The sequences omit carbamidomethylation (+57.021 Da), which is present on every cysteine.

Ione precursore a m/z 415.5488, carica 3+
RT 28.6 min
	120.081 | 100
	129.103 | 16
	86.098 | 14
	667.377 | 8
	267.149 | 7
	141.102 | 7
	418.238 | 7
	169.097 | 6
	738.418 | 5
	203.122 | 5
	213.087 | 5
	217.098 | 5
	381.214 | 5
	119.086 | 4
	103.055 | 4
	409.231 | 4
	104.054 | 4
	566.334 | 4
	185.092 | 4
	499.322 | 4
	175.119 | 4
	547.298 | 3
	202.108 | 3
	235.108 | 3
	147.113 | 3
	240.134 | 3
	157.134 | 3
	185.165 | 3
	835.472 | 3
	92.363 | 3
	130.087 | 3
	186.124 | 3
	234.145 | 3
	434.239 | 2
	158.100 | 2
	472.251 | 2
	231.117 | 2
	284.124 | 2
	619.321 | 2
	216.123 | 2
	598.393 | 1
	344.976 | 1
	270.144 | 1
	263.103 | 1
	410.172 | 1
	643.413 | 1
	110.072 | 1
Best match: FFDPATGKFSK
Estimated probability: 98%
Formula: C60H85N13O16
Matched intensity: 74%
Cleavages seen: 7 of 10
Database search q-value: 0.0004
Protein match: Elongation factor 2 (EF2, C0HAQ6)
Location: 265-275
Species: Salmo salar
Measured neutral mass: 1243.625 Da
Order not fixed by the main ion series: F1-D3, G7-K8
Identified fragments:
mz,ion
120.081,Imm-F
129.103,y1-H2O
130.087,y1-NH3
141.102,internal-PA-CO
147.113,y1
169.097,internal-PA
185.092,internal-DP-CO
186.124,internal-GK
213.087,internal-DP
217.098,internal-FS-H2O
234.145,y2
235.108,internal-FS
263.103,internal-FD
267.149,a2
270.144,internal-PAT
284.124,internal-DPA
381.214,y3
409.231,y8-H2O++
410.172,b3
418.238,y8++
434.239,internal-TGKF
566.334,y5
667.377,y6
738.418,y7
835.472,y8

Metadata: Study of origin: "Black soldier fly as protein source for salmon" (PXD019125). The sample under study is from Salmo salar. The study tested how diets with graded levels of black soldier fly larvae meal or paste, replacing part of the protein of a fishmeal and plant protein control diet, affect gut health, immune response and the skin mucus proteome of pre-smolt Atlantic salmon. Seven diets (two controls, three larvae meal levels, two larvae paste levels) were fed to triplicate tanks for seven weeks, and skin mucus from three fish per diet was analysed by label-free proteomics. The sample: material: skin mucus; time: 7 weeks of feeding. Proteins were cut into peptides with trypsin. Instrument = Q Exactive; fragmentation = HCD.